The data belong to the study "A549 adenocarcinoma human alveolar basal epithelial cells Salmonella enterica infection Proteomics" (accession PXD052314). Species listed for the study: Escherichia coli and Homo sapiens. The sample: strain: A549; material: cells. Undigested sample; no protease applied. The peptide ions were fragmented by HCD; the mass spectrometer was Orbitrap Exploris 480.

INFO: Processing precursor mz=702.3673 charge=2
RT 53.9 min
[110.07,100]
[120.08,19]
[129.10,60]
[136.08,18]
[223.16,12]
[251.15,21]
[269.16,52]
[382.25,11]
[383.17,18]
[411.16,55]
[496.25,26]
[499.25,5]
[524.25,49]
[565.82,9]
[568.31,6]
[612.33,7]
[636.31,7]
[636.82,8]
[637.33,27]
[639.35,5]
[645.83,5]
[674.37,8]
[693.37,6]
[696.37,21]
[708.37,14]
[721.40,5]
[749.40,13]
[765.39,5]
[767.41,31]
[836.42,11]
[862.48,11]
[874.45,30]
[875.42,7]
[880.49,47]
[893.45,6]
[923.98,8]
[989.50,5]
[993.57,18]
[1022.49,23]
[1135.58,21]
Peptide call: SGEHIIAGAGELHL - high, 99%
Modifications: none
Formula: C61H98N18O20
Calculated monoisotopic mass: 1402.7205 Da
Mass error: -0.3 ppm
Cleavages seen: 11 of 13
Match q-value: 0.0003
Protein's organism: Homo sapiens
Ion assignments:
mz,ion
110.07,H immonium
251.15,y2-H2O
269.16,y2
382.25,y3
383.17,a4
411.16,b4
496.25,a5
524.25,b5
565.82,y11²⁺
568.31,y5
636.82,b13²⁺
637.33,b6
639.35,y6
693.37,prec-H2O²⁺
696.37,y7
708.37,b7
749.40,y8-H2O
765.39,b8
767.41,y8
836.42,b9
862.48,y9-H2O
880.49,y9
893.45,b10
993.57,y10
1022.49,b11
1135.58,b12